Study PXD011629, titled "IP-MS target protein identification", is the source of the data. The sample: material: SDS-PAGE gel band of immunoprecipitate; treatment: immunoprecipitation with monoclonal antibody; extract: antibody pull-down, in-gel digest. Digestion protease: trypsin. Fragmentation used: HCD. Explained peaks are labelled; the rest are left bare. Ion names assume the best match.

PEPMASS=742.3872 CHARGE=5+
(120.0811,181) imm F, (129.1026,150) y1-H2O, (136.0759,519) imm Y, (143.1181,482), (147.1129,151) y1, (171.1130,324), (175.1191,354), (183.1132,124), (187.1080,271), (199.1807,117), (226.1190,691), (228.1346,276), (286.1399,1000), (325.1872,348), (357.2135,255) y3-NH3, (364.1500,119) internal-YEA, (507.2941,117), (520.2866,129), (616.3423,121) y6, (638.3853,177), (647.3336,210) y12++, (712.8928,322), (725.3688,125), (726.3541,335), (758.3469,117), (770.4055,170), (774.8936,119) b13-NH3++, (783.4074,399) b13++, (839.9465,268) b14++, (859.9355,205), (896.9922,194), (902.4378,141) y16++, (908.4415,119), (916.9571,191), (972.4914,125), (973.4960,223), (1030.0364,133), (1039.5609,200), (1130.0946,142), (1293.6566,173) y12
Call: QSRPYLLVHVDQELLIYEAFPHDSQLGQGNLK (60%)
Precursor neutral mass: 3706.900 Da